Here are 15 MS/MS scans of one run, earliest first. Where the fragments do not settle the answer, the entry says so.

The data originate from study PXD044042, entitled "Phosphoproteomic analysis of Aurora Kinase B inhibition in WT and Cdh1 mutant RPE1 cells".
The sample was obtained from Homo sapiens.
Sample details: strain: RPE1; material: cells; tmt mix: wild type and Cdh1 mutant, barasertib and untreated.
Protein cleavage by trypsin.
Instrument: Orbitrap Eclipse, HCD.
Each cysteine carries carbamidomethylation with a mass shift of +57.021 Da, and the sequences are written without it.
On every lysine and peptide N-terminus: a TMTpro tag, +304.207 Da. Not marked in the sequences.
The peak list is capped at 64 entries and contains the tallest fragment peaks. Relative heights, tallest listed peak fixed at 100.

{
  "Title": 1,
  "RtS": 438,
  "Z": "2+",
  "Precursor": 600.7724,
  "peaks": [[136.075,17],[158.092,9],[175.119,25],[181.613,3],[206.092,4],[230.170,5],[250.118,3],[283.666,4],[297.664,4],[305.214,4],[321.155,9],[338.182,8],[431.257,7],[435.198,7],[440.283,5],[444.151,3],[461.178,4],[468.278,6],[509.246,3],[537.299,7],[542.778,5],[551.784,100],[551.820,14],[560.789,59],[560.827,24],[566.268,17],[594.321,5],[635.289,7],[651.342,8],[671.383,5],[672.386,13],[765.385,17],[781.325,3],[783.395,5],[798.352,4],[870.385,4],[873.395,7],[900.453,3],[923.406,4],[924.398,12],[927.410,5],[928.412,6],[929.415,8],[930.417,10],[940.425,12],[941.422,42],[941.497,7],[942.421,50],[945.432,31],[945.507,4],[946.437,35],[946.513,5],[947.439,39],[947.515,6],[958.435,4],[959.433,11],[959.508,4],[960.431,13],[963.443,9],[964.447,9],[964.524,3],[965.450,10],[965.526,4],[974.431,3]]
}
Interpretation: YS[+79.9663]GGNYR
ID confidence: 95%
Identified fragments: 136.075: imm. Y, 158.092: y1-NH3+, 175.119: y1+, 305.214: whole tag, 321.155: y2-NH3+, 338.182: y2+, 435.198: y3-NH3+, 440.283: a1+, 468.278: b1+, 509.246: y4+, 537.299: b2-H3PO4+, 551.784: p-H3PO4++, 566.268: y5+, 594.321: b3-H3PO4+, 635.289: y6-H3PO4+, 651.342: b4-H3PO4+, 765.385: b5-H3PO4+

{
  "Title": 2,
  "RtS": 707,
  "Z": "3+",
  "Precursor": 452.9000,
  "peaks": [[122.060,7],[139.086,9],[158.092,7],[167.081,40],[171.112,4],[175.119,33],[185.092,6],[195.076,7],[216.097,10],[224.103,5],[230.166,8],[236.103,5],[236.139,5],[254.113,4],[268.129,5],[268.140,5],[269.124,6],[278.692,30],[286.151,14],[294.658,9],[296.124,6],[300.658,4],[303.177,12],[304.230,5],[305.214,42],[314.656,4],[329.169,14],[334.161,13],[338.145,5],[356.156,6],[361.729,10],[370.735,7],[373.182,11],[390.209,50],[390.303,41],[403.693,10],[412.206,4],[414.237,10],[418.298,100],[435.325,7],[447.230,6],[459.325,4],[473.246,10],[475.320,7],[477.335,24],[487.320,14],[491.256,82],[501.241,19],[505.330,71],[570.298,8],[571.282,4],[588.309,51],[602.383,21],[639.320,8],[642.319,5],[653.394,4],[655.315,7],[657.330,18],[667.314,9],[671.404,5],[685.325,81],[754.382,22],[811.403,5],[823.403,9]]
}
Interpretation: LSPS[+79.9663]PTSQR
ID confidence: 99%
Identified fragments: 158.092: y1-NH3+, 167.081: internal SP-H2O, 175.119: y1+, 185.092: internal SP, 216.097: internal SQ, 286.151: y2-NH3+, 294.658: y5++, 303.177: y2+, 305.214: whole tag, 329.169: y6-H3PO4++, 373.182: y3-NH3+, 390.209: y3+, 390.303: a1+, 418.298: b1+, 473.246: y4-H2O+, 477.335: a2+, 487.320: b2-H2O+, 491.256: y4+, 505.330: b2+, 570.298: y5-H2O+, 571.282: y5-NH3+, 588.309: y5+, 602.383: b3+, 657.330: y6-H3PO4+, 671.404: b4-H3PO4+, 754.382: y7-H3PO4+

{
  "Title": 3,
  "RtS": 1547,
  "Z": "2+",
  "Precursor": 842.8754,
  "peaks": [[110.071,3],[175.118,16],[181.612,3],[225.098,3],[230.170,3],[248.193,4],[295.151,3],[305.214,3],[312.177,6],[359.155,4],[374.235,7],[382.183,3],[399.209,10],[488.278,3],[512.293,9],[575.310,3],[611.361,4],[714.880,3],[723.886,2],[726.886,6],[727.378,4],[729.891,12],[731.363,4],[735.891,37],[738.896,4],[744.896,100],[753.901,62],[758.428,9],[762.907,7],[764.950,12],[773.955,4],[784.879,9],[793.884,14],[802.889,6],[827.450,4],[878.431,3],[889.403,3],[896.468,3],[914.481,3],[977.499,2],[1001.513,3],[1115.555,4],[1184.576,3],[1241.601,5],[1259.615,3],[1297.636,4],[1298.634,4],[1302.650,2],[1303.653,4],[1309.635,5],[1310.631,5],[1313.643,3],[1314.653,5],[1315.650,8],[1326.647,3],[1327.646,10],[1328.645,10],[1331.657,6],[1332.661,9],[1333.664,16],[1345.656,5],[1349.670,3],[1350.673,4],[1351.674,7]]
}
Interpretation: S[+79.9663]NSSS[+79.9663]FVLSHR
ID confidence: 80%
Competing matches: S[+79.9663]NSS[+79.9663]SFVLSHR - 15%
The peaks do not settle the modification site.
Identified fragments under the best match: 110.071: imm. H, 175.118: y1+, 295.151: y2-NH3+, 305.214: whole tag, 312.177: y2+, 382.183: y3-NH3+, 399.209: y3+, 488.278: b2-H3PO4+, 512.293: y4+, 575.310: b3-H3PO4+, 611.361: y5+, 758.428: y6+, 793.884: p-H3PO4++, 827.450: y7-H3PO4+, 914.481: y8-H3PO4+, 1001.513: y9-H3PO4+, 1115.555: y10-H3PO4+

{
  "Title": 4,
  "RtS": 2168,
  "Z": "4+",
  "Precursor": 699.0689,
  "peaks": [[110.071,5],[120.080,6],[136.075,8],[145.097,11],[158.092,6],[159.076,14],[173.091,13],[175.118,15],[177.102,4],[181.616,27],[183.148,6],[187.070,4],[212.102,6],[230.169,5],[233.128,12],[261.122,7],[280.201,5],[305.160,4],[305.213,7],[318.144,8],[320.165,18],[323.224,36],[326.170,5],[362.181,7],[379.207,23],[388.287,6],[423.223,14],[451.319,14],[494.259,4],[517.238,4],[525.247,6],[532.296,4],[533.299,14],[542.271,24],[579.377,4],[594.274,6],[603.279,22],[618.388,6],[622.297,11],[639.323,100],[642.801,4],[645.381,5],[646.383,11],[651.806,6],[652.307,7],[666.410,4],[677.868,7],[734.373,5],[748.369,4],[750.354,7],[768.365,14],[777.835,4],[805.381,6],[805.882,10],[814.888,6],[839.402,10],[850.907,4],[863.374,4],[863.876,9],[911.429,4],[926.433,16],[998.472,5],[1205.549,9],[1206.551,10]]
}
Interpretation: TATCHSSSS[+79.9663]PPIDAASAEPYGFR
ID confidence: 50%
Competing matches: TATCHSSS[+79.9663]SPPIDAASAEPYGFR - 15%; TATCHS[+79.9663]SSSPPIDAASAEPYGFR - 15%; TATCHSS[+79.9663]SSPPIDAASAEPYGFR - 10%
The peaks do not settle the modification site.
Identified fragments under the best match: 110.071: imm. H, 120.080: imm. F, 136.075: imm. Y, 145.097: internal AT-CO, 158.092: y1-NH3+, 159.076: internal AS, 173.091: internal AT, 175.118: y1+, 187.070: internal DA, 233.128: internal PY-CO, 261.122: internal PY, 305.160: y2-NH3+, 305.213: whole tag, 318.144: internal PYG, 320.165: y5++, 326.170: internal PID, 362.181: y3-NH3+, 379.207: y3+, 423.223: internal PPID, 494.259: internal PPIDA, 525.247: b7++, 542.271: y4+, 603.279: b9-H3PO4++, 622.297: y5-NH3+, 639.323: y5+, 651.806: b10-H3PO4++, 652.307: b10-H3PO4++ M+1, 750.354: y6-H2O+, 768.365: y6+, 839.402: y7+, 863.374: b13++, 863.876: y16-H2O++, 926.433: y8+, 1205.549: b9-H3PO4+, 1206.551: b9-H3PO4+ M+1

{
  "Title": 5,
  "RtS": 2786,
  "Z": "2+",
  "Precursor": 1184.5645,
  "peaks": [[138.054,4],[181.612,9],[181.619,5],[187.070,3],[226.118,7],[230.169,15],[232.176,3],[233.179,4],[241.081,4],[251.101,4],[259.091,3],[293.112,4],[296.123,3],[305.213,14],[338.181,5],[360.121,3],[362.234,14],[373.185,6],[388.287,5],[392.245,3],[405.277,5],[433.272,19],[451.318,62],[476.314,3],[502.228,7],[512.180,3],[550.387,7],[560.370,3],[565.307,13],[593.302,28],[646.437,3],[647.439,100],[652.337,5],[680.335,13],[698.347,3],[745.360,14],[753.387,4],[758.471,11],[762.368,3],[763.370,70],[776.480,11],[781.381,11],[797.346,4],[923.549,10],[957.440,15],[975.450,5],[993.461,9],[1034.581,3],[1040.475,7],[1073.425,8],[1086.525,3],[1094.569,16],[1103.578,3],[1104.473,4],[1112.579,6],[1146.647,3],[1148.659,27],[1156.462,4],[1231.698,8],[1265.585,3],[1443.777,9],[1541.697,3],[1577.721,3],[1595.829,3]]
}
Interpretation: GACST[+79.9663]PDM[+15.9949]PQFEPVK
ID confidence: 98%
Identified fragments: 226.118: internal PQ, 305.213: whole tag, 360.121: internal PDM[+15.9949], 362.234: b1+, 373.185: internal PQF, 405.277: a2+, 433.272: b2+, 451.318: y1+, 502.228: internal PQFE, 550.387: y2+, 565.307: a3+, 593.302: b3+, 647.439: y3+, 652.337: a4+, 680.335: b4+, 698.347: internal PQFEPV, 758.471: y4-H2O+, 763.370: b5-H3PO4+, 776.480: y4+, 923.549: y5+, 975.450: b7-H3PO4+, 1034.581: y6-NH3+, 1073.425: b7+, 1148.659: y7+, 1156.462: b8-CH4SO+, 1231.698: y8-CH4SO+, 1443.777: y10-CH4SO+

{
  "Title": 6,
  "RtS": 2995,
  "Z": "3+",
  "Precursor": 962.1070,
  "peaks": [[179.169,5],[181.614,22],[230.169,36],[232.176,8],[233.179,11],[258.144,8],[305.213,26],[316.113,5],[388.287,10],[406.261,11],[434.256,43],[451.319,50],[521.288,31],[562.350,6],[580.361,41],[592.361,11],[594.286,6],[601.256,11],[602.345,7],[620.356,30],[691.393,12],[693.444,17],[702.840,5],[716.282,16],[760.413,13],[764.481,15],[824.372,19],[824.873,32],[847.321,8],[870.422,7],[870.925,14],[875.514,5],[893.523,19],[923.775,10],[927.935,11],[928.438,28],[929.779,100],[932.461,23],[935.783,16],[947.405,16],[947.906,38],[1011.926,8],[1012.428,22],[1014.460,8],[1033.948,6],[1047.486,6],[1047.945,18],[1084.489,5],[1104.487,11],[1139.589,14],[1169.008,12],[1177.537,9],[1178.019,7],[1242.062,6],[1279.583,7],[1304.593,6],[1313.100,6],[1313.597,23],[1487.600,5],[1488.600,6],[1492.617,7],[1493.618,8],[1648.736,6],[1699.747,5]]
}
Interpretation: ESVAS[+79.9663]GDDRAEEDMDEAIEK
ID confidence: 99%
Identified fragments: 258.144: internal SVA, 305.213: whole tag, 316.113: internal DEA, 406.261: a1+, 434.256: b1+, 451.319: y1+, 521.288: b2+, 562.350: y2-H2O+, 580.361: y2+, 592.361: a3+, 602.345: b3-H2O+, 620.356: b3+, 691.393: b4+, 693.444: y3+, 760.413: b5-H3PO4+, 764.481: y4+, 824.372: b13-H3PO4++, 824.873: b13-H3PO4++ M+1, 870.422: y12++, 870.925: y12++ M+1, 875.514: y5-H2O+, 893.523: y5+, 927.935: y13++, 932.461: b7-H3PO4+, 947.405: b15-H3PO4++, 1011.926: b16-H3PO4++, 1012.428: b7-H2O+, 1047.486: b8-H3PO4+, 1139.589: y7+

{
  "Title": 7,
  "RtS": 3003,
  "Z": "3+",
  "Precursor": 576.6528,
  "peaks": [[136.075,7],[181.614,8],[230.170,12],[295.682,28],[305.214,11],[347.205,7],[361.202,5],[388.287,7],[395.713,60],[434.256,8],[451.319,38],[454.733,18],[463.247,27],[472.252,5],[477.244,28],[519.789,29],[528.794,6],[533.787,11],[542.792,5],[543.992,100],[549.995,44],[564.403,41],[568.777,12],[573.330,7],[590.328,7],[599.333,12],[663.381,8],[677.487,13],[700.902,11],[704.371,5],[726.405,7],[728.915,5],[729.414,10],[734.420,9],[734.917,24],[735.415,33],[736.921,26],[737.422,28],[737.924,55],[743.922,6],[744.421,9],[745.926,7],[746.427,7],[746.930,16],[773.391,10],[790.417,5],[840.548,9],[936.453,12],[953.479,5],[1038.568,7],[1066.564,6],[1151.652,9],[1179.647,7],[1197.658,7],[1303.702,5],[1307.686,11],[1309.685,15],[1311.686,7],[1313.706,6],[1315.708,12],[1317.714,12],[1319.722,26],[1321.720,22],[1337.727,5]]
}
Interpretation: ERMS[+79.9663]YILK
ID confidence: 99%
Identified fragments: 136.075: imm. Y, 295.682: b2++, 305.214: whole tag, 361.202: b3++, 395.713: b4-H3PO4++, 434.256: b1+, 451.319: y1+, 477.244: b5-H3PO4++, 533.787: b6-H3PO4++, 543.992: p-H3PO4+++, 564.403: y2+, 573.330: b2-NH3+, 590.328: b7-H3PO4++, 677.487: y3+, 704.371: b3-NH3+, 790.417: b4-H3PO4+, 840.548: y4+, 953.479: b5-H3PO4+, 1066.564: b6-H3PO4+, 1179.647: b7-H3PO4+

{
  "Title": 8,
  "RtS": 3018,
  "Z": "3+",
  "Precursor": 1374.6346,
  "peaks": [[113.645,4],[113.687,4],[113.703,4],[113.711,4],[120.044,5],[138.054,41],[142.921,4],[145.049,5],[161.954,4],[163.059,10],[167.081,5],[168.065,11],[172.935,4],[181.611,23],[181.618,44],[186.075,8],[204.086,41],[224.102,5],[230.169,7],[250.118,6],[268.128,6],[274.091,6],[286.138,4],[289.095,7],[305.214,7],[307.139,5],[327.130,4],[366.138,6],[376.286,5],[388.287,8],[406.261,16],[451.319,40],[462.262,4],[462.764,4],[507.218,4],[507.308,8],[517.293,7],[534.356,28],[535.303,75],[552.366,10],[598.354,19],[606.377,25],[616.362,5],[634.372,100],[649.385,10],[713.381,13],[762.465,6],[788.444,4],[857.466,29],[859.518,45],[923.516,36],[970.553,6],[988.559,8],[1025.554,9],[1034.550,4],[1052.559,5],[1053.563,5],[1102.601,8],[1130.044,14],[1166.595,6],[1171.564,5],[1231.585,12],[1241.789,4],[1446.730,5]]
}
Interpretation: TEVPGS[+79.9663]PAGTEGNCQEATGPSTVDTQNEPLDM[+15.9949]K
ID confidence: 85%
Identified fragments: 268.128: internal PST-H2O, 286.138: internal PST, 289.095: internal CQ, 305.214: whole tag, 406.261: b1+, 451.319: y1+, 462.262: y5++, 462.764: y5++ M+1, 507.308: a2+, 517.293: b2-H2O+, 534.356: y2-CH4SO+, 535.303: b2+, 598.354: y2+, 606.377: a3+, 616.362: b3-H2O+, 634.372: b3+, 649.385: y3-CH4SO+, 713.381: y3+, 762.465: y4-CH4SO+, 788.444: b5+, 857.466: b6-H3PO4+, 859.518: y5-CH4SO+, 923.516: y5+, 988.559: y6-CH4SO+, 1025.554: b8-H3PO4+, 1034.550: y6-H2O+, 1052.559: y6+, 1053.563: y6+ M+1, 1102.601: y7-CH4SO+, 1166.595: y7+, 1446.730: y10-CH4SO+

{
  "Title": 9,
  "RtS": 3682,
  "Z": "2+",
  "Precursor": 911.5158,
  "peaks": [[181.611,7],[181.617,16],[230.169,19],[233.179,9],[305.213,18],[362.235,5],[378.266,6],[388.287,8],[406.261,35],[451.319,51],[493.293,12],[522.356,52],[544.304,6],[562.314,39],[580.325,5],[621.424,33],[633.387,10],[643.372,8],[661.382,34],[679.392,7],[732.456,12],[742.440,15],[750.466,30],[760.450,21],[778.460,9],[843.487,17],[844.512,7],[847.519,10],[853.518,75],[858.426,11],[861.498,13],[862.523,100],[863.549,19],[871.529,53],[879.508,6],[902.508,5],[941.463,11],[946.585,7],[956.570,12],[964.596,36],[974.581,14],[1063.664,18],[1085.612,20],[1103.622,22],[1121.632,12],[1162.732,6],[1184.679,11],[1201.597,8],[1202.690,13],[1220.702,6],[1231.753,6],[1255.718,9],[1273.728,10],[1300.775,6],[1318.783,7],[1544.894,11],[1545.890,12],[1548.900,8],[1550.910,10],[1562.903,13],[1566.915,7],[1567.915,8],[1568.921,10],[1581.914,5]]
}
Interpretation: TSS[+79.9663]VVTLEVAK
ID confidence: 99%
Identified fragments: 305.213: whole tag, 378.266: a1+, 406.261: b1+, 451.319: y1+, 493.293: b2+, 522.356: y2+, 562.314: b3-H3PO4+, 621.424: y3+, 661.382: b4-H3PO4+, 732.456: y4-H2O+, 750.466: y4+, 760.450: b5-H3PO4+, 858.426: b5+, 861.498: b6-H3PO4+, 862.523: p-H3PO4++, 863.549: y5+, 902.508: p-H2O++, 941.463: b6-H2O+, 946.585: y6-H2O+, 964.596: y6+, 974.581: b7-H3PO4+, 1063.664: y7+, 1103.622: b8-H3PO4+, 1162.732: y8+, 1201.597: b8+, 1202.690: b9-H3PO4+, 1231.753: y9-H3PO4+, 1273.728: b10-H3PO4+, 1318.783: y10-H3PO4+

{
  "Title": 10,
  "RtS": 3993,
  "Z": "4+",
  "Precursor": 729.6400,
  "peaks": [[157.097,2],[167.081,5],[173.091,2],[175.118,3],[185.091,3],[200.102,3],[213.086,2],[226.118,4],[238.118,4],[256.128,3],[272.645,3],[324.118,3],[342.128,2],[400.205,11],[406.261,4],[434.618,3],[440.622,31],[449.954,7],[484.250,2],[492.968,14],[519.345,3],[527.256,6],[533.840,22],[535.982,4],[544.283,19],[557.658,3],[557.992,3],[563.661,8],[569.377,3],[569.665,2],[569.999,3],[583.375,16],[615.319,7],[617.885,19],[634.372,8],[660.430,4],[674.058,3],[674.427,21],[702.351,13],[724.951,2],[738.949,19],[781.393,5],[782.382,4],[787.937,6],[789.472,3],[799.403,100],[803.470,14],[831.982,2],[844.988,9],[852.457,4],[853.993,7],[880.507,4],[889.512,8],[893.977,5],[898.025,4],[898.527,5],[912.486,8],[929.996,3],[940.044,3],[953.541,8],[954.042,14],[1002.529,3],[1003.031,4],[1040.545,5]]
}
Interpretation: TLDKVS[+79.9663]LEETAQLPSAPQGSR
ID confidence: 99%
Identified fragments: 157.097: internal PS-CO, 167.081: internal PS-H2O, 173.091: internal TA, 175.118: y1+, 185.091: internal PS, 200.102: internal AQ, 226.118: internal PQ, 238.118: internal PSA-H2O, 256.128: internal PSA, 272.645: y5++, 400.205: y8++, 406.261: b1+, 519.345: b2+, 527.256: y5-NH3+, 533.840: b4++, 544.283: y5+, 583.375: b5++, 615.319: y6+, 617.885: b6-H3PO4++, 634.372: b3+, 674.427: b7-H3PO4++, 702.351: y7+, 738.949: b8-H3PO4++, 781.393: y8-H2O+, 782.382: y8-NH3+, 787.937: b8++, 799.403: y8+, 803.470: b9-H3PO4++, 852.457: b9++, 853.993: b10-H3PO4++, 889.512: b11-H3PO4++, 893.977: b10-H2O++, 912.486: y9+, 953.541: b12-H3PO4++, 954.042: b12-H3PO4++ M+1, 1002.529: b12++, 1003.031: b12++ M+1, 1040.545: y10+

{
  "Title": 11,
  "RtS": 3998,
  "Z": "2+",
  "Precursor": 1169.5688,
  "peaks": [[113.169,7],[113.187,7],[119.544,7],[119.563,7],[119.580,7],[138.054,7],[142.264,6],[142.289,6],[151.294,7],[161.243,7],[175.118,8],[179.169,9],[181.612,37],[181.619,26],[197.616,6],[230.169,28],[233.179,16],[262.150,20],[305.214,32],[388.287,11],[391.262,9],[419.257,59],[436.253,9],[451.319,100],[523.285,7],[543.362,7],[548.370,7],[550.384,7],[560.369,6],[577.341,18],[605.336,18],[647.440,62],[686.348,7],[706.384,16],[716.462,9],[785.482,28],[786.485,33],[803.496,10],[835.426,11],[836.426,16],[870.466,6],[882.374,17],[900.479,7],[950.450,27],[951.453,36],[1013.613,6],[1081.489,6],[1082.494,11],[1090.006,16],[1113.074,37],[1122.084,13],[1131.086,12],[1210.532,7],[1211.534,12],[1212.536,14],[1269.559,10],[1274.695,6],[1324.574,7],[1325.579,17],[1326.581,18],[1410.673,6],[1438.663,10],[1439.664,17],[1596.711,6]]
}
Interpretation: NWTEDMEGGISS[+79.9663]PVK
ID confidence: 95%
Competing matches: NWTEDMEGGIS[+79.9663]SPVK - 5%
The peaks do not settle the modification site.
Identified fragments under the best match: 305.214: whole tag, 391.262: a1+, 419.257: b1+, 451.319: y1+, 550.384: y2+, 577.341: a2+, 605.336: b2+, 647.440: y3+, 706.384: b3+, 716.462: y4-H3PO4+, 803.496: y5-H3PO4+, 835.426: b4+, 950.450: b5+, 1081.489: b6+, 1210.532: b7+, 1324.574: b9+

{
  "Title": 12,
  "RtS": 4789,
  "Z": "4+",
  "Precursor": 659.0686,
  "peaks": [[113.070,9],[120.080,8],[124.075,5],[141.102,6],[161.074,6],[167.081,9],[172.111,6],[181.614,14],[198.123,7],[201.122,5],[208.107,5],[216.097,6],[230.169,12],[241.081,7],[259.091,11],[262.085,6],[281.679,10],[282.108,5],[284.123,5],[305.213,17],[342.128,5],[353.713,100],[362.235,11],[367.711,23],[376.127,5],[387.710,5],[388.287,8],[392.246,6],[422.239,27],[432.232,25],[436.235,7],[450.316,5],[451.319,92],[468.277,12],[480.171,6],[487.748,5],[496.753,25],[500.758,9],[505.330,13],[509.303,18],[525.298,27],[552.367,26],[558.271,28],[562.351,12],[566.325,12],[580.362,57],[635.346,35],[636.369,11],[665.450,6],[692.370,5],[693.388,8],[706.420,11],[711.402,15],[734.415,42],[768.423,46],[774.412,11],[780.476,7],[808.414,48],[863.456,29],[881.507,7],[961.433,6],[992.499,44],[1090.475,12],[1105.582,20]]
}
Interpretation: GFGS[+79.9663]VEELCTNSSLGMEK
ID confidence: 99%
Identified fragments: 120.080: imm. F, 201.122: internal SL, 216.097: internal TN, 241.081: internal EE-H2O, 259.091: internal EE, 262.085: internal CT, 281.679: y2-H2O++, 305.213: whole tag, 362.235: b1+, 376.127: internal CTN, 451.319: y1+, 509.303: b2+, 562.351: y2-H2O+, 566.325: b3+, 580.362: y2+, 635.346: b4-H3PO4+, 693.388: y3-H2O+, 711.402: y3+, 734.415: b5-H3PO4+, 768.423: y4+, 863.456: b6-H3PO4+, 881.507: y5+, 961.433: b6+, 992.499: b7-H3PO4+, 1090.475: b7+, 1105.582: b8-H3PO4+

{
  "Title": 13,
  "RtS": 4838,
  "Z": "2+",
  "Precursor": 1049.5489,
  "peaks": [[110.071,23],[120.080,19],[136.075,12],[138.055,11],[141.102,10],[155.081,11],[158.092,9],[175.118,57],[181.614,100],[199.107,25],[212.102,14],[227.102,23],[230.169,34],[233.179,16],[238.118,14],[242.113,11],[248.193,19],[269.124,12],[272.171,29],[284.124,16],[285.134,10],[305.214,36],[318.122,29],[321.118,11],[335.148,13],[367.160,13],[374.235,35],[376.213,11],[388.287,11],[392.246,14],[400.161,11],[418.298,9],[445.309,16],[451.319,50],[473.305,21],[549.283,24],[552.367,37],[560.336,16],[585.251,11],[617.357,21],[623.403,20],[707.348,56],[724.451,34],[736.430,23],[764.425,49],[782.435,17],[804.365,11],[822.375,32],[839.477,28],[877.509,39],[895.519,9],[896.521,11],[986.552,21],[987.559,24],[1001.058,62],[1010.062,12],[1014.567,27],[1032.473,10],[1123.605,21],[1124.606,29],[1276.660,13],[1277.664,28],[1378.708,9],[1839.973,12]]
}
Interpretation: SVS[+79.9663]GFLHFDTATK
ID confidence: 70%
Competing matches: S[+79.9663]VSGFLHFDTATK - 25%
The peaks do not settle the modification site.
Identified fragments under the best match: 110.071: imm. H, 120.080: imm. F, 305.214: whole tag, 392.246: b1+, 400.161: internal HFD, 451.319: y1+, 473.305: b2-H2O+, 552.367: y2+, 560.336: b3-H3PO4+, 617.357: b4-H3PO4+, 623.403: y3+, 724.451: y4+, 764.425: b5-H3PO4+, 839.477: y5+, 877.509: b6-H3PO4+, 986.552: y6+, 987.559: y6+ M+1, 1014.567: b7-H3PO4+, 1123.605: y7+, 1124.606: y7+ M+1, 1276.660: b9-H3PO4+

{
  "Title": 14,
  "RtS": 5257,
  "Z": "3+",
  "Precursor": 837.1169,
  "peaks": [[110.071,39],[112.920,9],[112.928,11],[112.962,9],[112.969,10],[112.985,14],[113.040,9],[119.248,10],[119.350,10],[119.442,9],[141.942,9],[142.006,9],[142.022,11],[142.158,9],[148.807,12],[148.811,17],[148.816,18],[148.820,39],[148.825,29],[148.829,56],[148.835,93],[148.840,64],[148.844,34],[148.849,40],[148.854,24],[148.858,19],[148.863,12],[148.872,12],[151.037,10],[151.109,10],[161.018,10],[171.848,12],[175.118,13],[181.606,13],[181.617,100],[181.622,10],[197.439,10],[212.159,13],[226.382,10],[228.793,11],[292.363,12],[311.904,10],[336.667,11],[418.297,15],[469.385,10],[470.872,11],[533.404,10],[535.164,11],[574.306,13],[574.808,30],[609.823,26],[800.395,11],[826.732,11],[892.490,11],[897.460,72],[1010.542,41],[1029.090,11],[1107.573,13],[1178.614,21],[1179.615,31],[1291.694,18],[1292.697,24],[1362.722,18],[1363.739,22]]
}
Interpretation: LYSNDIHAIANTYGIEAALR
ID confidence: 90%
Identified fragments: 110.071: imm. H, 175.118: y1+, 418.297: b1+, 574.306: b7++, 609.823: b8++, 892.490: y8+, 897.460: b5+, 1010.542: b6+, 1107.573: y10+, 1178.614: y11+, 1291.694: y12+, 1292.697: y12+ M+1, 1362.722: y13+

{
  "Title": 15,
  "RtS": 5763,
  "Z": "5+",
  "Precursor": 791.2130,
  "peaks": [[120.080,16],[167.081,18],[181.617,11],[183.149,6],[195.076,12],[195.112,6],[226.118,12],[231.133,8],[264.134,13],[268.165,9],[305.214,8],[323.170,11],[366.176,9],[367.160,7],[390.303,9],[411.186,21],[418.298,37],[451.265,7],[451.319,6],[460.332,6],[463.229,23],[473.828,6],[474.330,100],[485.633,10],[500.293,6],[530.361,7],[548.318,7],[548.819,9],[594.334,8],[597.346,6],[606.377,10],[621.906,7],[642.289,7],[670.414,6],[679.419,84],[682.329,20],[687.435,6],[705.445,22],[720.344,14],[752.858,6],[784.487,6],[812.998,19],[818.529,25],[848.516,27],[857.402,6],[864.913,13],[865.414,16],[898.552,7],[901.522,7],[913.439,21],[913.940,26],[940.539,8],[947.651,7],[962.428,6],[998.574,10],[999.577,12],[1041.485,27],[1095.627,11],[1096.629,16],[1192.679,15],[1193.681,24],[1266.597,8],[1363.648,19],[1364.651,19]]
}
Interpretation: LPKPPTDPLGAVFSPPQAS[+79.9663]PPQPSHGLQSCR
ID confidence: 90%
Identified fragments: 120.080: imm. F, 195.112: internal PP, 226.118: internal PQ, 268.165: internal PLG, 305.214: whole tag, 323.170: internal PPQ, 390.303: a1+, 411.186: internal PPTD, 418.298: b1+, 474.330: b3++, 530.361: internal PK, 621.906: b6++, 670.414: b7-H2O++, 679.419: b7++, 682.329: y12++, 720.344: y6+, 784.487: b9++, 812.998: b10++, 848.516: b11++, 857.402: y7+, 864.913: y16-H3PO4++, 865.414: y16-H3PO4++ M+1, 913.439: y17-H3PO4++, 913.940: y17-H3PO4++ M+1, 940.539: internal PKPPTD, 947.651: b3+, 962.428: y17++, 1041.485: y9+, 1266.597: y11+, 1363.648: y12+, 1364.651: y12+ M+1